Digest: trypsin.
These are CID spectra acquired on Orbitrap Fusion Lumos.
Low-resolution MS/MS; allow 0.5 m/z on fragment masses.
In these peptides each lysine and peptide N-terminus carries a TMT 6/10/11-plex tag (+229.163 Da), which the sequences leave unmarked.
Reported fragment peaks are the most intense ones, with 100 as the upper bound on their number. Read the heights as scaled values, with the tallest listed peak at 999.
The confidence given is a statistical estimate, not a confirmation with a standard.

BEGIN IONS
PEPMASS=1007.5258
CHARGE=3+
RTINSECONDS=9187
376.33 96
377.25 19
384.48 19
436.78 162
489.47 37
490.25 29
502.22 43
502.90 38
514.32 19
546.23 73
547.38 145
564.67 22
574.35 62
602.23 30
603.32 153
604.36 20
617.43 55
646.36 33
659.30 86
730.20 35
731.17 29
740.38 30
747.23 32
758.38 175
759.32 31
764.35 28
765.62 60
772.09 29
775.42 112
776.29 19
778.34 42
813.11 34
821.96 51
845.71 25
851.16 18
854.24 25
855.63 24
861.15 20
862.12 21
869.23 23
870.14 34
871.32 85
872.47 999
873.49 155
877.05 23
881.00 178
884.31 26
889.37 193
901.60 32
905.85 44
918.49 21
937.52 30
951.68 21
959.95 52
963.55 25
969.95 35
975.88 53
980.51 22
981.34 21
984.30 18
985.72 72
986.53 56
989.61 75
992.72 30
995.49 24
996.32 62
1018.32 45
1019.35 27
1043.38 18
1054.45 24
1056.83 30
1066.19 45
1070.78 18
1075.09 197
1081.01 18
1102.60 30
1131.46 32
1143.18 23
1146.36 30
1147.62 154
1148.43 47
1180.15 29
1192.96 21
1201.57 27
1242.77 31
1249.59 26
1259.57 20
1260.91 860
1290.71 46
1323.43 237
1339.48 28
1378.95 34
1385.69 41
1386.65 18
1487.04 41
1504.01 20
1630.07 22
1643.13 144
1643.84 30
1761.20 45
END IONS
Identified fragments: 872.47 = y6; 1260.91 = b10; 1323.43 = b23^2; 1075.09 = b18^2; 881.00 = y14^2; 758.38 = y5-NH3; 436.78 = y6^2; 873.49 = y6 M+1; 1147.62 = b9; 603.32 = y3; 547.38 = b3; 1643.13 = b14; 775.42 = y5; 376.33 = y1; 1148.43 = b9 M+1; 489.47 = y2; 646.36 = b4; 1242.77 = b10-H2O; 759.32 = y5-NH3 M+1; 1102.60 = y8; 937.52 = y15^2; 1249.59 = y9; 604.36 = y3 M+1; 377.25 = y1 M+1; 776.29 = y5 M+1
Candidate peptides:
1. TTDVTGTIELPEGVEM[Oxidation]VMPGDNIK	0.98
PTMs: oxidation on M16; Chemical formula: C124[13C]8H220N28[15N]2O45S2; Theoretical neutral mass: 3019.5499 Da; Share of listed intensity explained: 60%; Bonds covered: 12 of 23; Measured neutral mass: 3019.556 Da; Order taken from the database: T1-D3, T5-E9, P11-V14, V17-M18, G20-D21